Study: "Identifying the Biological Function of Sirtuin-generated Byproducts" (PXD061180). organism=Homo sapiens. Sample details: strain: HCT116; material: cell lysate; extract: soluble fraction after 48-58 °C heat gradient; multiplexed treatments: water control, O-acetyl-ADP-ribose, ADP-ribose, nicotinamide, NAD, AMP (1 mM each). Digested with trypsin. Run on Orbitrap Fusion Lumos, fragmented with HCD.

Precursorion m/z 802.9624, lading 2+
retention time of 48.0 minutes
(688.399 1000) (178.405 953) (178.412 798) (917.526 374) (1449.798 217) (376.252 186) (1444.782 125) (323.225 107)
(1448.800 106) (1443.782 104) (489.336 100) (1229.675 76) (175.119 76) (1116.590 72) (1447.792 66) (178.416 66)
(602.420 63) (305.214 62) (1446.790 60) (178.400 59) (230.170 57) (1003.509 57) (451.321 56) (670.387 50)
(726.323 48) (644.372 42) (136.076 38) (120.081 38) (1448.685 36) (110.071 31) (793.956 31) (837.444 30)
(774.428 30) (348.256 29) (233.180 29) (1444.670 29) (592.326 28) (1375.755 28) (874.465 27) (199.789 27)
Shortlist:
#1 (tmtpro)-AIIEADPLTTTR 99%
Formula: C64[13C]7H122N16[15N]2O23
Calculated mass: 1603.9106 Da
Mass error: -0.2 ppm
Matched intensity: 41%
Backbone bonds with an ion: 6 of 11
Source protein: Histone-lysine N-methyltransferase SETMAR (SETMAR, Q53H47)
Order not shown by the fragments: A5-D6, P7-T11
Peaks accounted for: 175.119 = y1; 305.214 = tag ion; 348.256 = a1; 376.252 = b1; 489.336 = b2; 602.420 = b3; 670.387 = y6-H2O; 688.399 = y6; 793.956 = precursor-H2O++; 874.465 = y8; 917.526 = b6; 1003.509 = y9; 1116.590 = y10; 1229.675 = y11